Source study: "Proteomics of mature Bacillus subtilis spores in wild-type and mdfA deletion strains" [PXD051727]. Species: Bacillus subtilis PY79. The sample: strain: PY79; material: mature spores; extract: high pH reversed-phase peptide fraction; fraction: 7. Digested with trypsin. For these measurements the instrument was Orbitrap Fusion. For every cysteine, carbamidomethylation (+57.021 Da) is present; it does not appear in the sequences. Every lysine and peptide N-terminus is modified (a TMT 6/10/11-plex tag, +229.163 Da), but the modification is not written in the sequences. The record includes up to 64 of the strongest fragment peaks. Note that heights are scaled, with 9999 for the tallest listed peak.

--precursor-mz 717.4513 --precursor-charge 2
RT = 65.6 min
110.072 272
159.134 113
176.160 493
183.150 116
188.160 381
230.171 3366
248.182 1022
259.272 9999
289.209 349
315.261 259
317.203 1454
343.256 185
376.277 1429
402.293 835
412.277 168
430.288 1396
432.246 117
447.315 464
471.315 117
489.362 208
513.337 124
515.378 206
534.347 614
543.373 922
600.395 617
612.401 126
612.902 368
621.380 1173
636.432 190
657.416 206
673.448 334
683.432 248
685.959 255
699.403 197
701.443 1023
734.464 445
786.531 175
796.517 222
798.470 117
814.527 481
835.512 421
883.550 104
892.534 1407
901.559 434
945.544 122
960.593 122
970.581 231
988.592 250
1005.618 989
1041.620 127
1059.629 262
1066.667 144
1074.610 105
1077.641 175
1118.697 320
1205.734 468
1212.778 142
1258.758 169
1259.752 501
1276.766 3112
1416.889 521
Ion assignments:
| m/z | ion |
|---|---|
| 230.171 | cleaved tag |
| 315.261 | a1+ |
| 343.256 | b1+ |
| 376.277 | y1+ |
| 471.315 | b2+ |
| 489.362 | y2+ |
| 636.432 | y3+ |
| 699.403 | b4+ |
| 798.470 | b5+ |
| 945.544 | b6+ |
| 1074.610 | y7-NH3+ |
Interpretation: LQNNVFLK (confidence 0.90)
Modified residues: only the fixed ones; Chemical formula: C61[13C]8H114N14[15N]2O16; Calculated monoisotopic mass: 1432.8808 Da; Precursor mass error: +5.1 ppm; Share of listed intensity explained: 15%; Backbone bonds with an ion: 6 of 7; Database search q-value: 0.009; Protein: Poly(glycerol-phosphate) alpha-glucosyltransferase (tagE, P13484)